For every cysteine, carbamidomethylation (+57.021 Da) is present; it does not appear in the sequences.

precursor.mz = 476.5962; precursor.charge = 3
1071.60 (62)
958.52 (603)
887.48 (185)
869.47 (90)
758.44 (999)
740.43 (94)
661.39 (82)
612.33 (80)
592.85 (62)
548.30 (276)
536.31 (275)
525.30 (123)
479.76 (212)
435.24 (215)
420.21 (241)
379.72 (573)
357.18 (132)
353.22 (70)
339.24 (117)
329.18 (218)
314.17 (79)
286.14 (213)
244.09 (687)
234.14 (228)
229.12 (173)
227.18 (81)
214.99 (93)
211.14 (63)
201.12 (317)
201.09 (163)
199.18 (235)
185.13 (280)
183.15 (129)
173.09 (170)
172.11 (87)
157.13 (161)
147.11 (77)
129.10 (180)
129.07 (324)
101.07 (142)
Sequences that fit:
- AGDLIAEPIKGESK	confident, 99%
Chemical formula: C62H106N16O22; Precursor mass error: +0.0 ppm; Share of listed intensity explained: 97%; Backbone bonds with an ion: 11 of 13; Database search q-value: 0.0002; Source protein: DNA-directed RNA polymerase subunit beta' (rpoC, B9L7J7); Observed mass: 1426.767 Da
Identified fragments:
1071.60 (62) [y(10)]
958.52 (603) [y(9)]
887.48 (185) [y(8)]
869.47 (90) [y(8)-H2O]
758.44 (999) [y(7)]
740.43 (94) [y(7)-H2O]
661.39 (82) [y(6)]
612.33 (80) [int PIKGES]
592.85 (62) [y(11)²⁺]
548.30 (276) [y(5)]
536.31 (275) [y(10)²⁺]
525.30 (123) [int PIKGE]
479.76 (212) [y(9)²⁺]
435.24 (215) [y(8)-H2O²⁺]
420.21 (241) [y(4)]
379.72 (573) [y(7)²⁺]
357.18 (132) [b(4)]
353.22 (70) [unknown]
339.24 (117) [int PIK]
329.18 (218) [a(4)]
314.17 (79) [int IAE]
286.14 (213) [int GDL]
244.09 (687) [b(3)]
234.14 (228) [y(2)]
229.12 (173) [int DL]
227.18 (81) [int LI]
214.99 (93) [unknown]
211.14 (63) [int PI]
201.12 (317) [int DL-CO]
201.09 (163) [int AE]
199.18 (235) [int LI-CO]
185.13 (280) [int IA]
183.15 (129) [int PI-CO]
173.09 (170) [y(3)-H2O²⁺]
172.11 (87) [unknown]
157.13 (161) [int IA-CO]
147.11 (77) [y(1)]
129.10 (180) [y(1)-H2O]
129.07 (324) [b(2)]
101.07 (142) [a(2)]

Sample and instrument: Sample: Nautilia sp. PV-1. Recorded for this sample: strain: PV-1; material: cells; genome: NZ_CP026530. Enzymatic digestion was performed using trypsin. The instrument in this experiment was Q Exactive HF.